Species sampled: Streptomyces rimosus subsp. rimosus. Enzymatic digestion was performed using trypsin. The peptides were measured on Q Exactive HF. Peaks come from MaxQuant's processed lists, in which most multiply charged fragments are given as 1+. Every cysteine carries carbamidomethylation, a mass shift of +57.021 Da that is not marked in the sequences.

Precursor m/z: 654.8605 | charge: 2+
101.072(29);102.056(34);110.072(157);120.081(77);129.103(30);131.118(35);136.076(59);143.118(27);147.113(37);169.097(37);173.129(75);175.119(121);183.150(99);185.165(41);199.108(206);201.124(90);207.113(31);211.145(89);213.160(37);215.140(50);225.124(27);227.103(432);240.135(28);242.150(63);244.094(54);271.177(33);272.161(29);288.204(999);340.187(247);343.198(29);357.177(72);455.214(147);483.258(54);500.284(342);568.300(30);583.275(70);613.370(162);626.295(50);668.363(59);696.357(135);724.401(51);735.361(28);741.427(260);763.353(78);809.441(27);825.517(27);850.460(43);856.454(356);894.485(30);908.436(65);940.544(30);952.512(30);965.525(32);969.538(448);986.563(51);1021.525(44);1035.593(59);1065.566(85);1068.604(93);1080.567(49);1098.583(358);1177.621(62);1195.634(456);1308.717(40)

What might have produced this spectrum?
{"IPELDQLPDLR": "99%"}

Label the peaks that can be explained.
101.072,Imm-Q
102.056,Imm-E
175.119,y1
183.150,a2
199.108,internal PE-CO
211.145,b2
227.103,internal PE
242.150,internal QL
244.094,internal DQ
271.177,y2-NH3
288.204,y2
340.187,b3
357.177,internal LDQ
455.214,internal PELD
483.258,y4-NH3
500.284,y4
568.300,b5
583.275,internal PELDQ
613.370,y5
668.363,a6
696.357,b6
724.401,y6-NH3
741.427,y6
809.441,b7
856.454,y7
952.512,y8-NH3
969.538,y8
1021.525,b9
1080.567,y9-H2O
1098.583,y9
1177.621,y10-H2O
1195.634,y10
1308.717,p

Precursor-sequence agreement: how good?
The m/z should be 654.8615 in theory, so the error is -1.6 ppm.

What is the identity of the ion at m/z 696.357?
Peak at m/z 696.357, assigned b6: the first 6 residues (IPELDQ), charge 1+.

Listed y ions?
y1, y2, y4, y5, y6, y7, y8, y9 and y10.

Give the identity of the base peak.
At m/z 288.204 the ion is y2, which denotes the last 2 residues (LR), charge 1+.